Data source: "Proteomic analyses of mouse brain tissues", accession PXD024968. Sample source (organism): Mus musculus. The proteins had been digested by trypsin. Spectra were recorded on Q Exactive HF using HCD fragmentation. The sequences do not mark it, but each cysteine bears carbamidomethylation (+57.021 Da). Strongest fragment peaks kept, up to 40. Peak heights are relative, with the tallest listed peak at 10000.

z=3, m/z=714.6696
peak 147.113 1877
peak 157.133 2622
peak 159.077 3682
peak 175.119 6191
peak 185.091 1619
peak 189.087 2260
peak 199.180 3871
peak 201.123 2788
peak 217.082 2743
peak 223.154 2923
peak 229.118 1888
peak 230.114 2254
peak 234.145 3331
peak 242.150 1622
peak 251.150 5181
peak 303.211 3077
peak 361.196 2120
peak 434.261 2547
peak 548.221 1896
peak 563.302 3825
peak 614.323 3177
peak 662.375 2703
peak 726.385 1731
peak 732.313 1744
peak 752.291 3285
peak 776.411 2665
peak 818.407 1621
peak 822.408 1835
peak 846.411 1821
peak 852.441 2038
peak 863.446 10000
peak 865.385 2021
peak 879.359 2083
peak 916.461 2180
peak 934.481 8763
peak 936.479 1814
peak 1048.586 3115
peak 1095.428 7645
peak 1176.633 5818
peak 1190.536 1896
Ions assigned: {"863.446": "y8", "934.481": "y9", "1095.428": "b9", "563.302": "y5", "159.077": "internal AS", "234.145": "y2", "752.291": "b6", "201.123": "internal TV", "217.082": "b2", "662.375": "y6", "776.411": "y7", "434.261": "y4", "189.087": "a2", "916.461": "y9-18", "865.385": "b7", "548.221": "b9(2+)", "229.118": "internal ID", "147.113": "y1", "846.411": "y8-17", "732.313": "b13-17(2+)"}
Top hit: SEMKM(ox)EIDDLASNVETVSK 55%; alternatively SEM(ox)KMEIDDLASNVETVSK 40%
Protein: Myosin-2 (Myh2, G3UW82)
Organism: Mus musculus
Measured neutral mass: 2140.987 Da